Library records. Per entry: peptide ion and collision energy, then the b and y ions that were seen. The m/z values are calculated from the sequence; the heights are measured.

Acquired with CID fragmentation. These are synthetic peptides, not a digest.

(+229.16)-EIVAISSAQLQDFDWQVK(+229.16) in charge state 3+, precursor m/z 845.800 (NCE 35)
302.205	8	y3++
359.213	8	b1
376.276	70	y1
395.245	3	y4++
452.758	3	y5++
472.297	19	b2
475.344	52	y2
571.365	11	b3
603.403	41	y3
642.402	20	b4
647.835	6	y8++
704.377	9	y9++
755.486	100	b5
768.406	9	y10++
789.482	36	y4
803.925	16	y11++
904.509	14	y5
929.551	6	b7
947.499	72	y14++
983.018	8	y15++
1000.588	16	b8
1032.552	14	y16++
1051.577	16	y6
1089.094	6	y17++
1128.646	23	b9
1166.604	16	y7
1241.730	16	b10
1294.663	8	y8
1369.789	11	b11
1407.747	3	y9
1484.816	2	b12
1535.806	16	y10
1606.843	2	y11
1746.911	3	b14

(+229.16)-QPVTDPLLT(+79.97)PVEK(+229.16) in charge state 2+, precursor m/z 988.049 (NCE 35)
358.229	15	b1
376.276	23	y1
455.282	2	b2
505.318	13	y2
554.350	5	b3
554.814	3	y7++
603.341	3	y8++
604.387	7	y3
655.398	10	b4
701.440	74	y4
711.378	2	y10++
760.912	12	y11++
770.425	100	b5
809.439	4	y12++
867.477	5	b6
882.453	6	y5
980.561	5	b7
995.538	1	y6
1093.646	10	b8
1108.622	28	y7
1205.674	37	y8
1274.660	1	b9
1421.749	3	y10
1470.781	2	b11
1520.817	10	y11
1599.823	4	b12
1617.870	6	y12

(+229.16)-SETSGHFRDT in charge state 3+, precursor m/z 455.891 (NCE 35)
317.202	6	b1
338.164	44	y5++
366.675	22	y6++
391.194	22	y3
410.191	50	y7++
414.706	42	b6++
446.245	61	b2
488.240	6	b7++
538.262	100	y4
547.292	17	b3
566.291	3	b8++
623.804	14	b9++
634.325	17	b4
675.321	14	y5
691.346	64	b5
732.342	14	y6
819.374	6	y7

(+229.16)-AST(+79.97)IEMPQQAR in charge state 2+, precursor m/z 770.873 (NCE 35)
301.207	7	b1
374.215	1	y3
388.239	3	b2
430.208	3	y7++
569.253	3	b3
599.326	30	y5
682.337	2	b4
730.366	100	y6
811.380	14	b5
859.409	21	y7
942.421	18	b6
972.493	46	y8
1039.473	1	b7
1167.532	1	b8
1240.539	1	y10
1295.590	1	b9
1366.628	3	b10

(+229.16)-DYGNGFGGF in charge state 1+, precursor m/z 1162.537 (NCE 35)
345.197	14	b1
508.260	20	b2
565.282	15	b3
598.262	1	y6
655.283	1	y7
679.325	48	b4
736.346	50	b5
818.347	14	y8
883.415	100	b6
940.436	64	b7
997.458	69	b8